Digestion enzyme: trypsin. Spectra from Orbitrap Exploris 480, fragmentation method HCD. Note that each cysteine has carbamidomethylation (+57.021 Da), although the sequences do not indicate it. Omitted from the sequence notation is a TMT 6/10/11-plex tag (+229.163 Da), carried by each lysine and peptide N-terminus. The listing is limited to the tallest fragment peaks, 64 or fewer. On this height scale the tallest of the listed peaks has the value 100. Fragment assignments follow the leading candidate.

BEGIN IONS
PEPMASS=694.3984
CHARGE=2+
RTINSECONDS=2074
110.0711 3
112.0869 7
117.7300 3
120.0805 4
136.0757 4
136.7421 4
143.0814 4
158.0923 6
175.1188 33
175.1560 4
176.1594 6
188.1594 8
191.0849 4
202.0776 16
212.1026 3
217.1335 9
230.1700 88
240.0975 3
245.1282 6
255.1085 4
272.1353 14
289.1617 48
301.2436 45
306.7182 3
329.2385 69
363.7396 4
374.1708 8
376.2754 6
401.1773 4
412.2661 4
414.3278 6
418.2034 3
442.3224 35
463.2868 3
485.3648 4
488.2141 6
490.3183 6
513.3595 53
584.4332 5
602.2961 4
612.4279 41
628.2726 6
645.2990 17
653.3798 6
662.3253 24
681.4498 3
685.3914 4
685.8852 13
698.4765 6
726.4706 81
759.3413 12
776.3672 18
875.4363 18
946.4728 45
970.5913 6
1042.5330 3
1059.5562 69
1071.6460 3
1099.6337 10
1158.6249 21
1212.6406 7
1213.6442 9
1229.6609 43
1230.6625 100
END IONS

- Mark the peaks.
  * 230.17 = intact tag
* 726.47 = b5
* 1059.56 = y9
* 329.24 = b1
* 513.36 = b3
* 289.16 = y2
* 301.24 = a1
* 946.47 = y8
* 612.43 = b4
* 442.32 = b2
* 175.12 = y1
* 662.33 = y5
* 875.44 = y7
* 776.37 = y6
* 645.30 = y5-NH3
* 272.14 = y2-NH3
* 685.89 = prec-NH3²⁺
* 759.34 = y6-NH3
* 1099.63 = b8
* 217.13 = PF-CO internal
* 374.17 = PFE internal
* 112.09 = Imm-R-NH3
* 488.21 = NPFE internal
* 414.33 = a2
* 698.48 = a5
* 245.13 = PF internal
* 158.09 = y1-NH3
* 970.59 = b7
* 584.43 = a4
* 485.36 = a3
* 685.39 = prec-H2O²⁺
* 120.08 = Imm-F
* 401.18 = y3-NH3
* 418.20 = y3
* 1042.53 = y9-NH3
* 212.10 = NP internal
* 1071.65 = a8

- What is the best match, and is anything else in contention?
  VIAVNPFENR 99%

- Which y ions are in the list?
  y1, y2, y3, y5, y6, y7, y8 and y9.